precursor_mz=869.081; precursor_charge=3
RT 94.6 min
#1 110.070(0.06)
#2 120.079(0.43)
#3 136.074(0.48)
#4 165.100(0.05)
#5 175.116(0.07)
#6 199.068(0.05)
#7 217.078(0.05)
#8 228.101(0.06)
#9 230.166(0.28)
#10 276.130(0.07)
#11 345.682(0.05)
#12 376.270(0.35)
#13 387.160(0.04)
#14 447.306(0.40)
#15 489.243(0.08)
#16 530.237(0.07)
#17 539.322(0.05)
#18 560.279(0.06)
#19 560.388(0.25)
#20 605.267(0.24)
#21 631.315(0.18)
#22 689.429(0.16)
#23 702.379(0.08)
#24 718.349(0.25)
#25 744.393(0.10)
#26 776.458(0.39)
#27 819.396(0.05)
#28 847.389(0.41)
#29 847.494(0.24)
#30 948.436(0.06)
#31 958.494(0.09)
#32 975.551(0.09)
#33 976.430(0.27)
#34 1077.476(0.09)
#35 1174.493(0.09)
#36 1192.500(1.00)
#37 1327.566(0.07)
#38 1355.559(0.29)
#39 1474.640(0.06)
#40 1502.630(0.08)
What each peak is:
120.079 imm F
136.074 imm Y
199.068 int(TN[Ammonia-loss])
217.078 int(SE)
230.166 tag ion
276.130 int(FQ)
376.270 y1
447.306 y2
560.388 y3
605.267 b3-H2O
689.429 y4
718.349 b4-H2O
776.458 y5
847.389 b5-H2O
847.494 y6
975.551 y7
976.430 b6-H2O
1077.476 b7-H2O
1174.493 b8-H2O
1192.500 b8
1327.566 a9
1355.559 b9
1474.640 a10
1502.630 b10
Match: [TMT6plex]-YDDIEETN[Ammonia-loss]YFQQASELAK[TMT6plex]
Conf.: moderate

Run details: Origin (species): Mus musculus. Recorded for this sample: run type: fraction series; material: striatum; mixed conditions: vehicle + L-dopa and sitagliptin + L-dopa; fraction: fraction 05. Protein cleavage by trypsin. Fragmentation was carried out by HCD, with Orbitrap Exploris 240 as the instrument.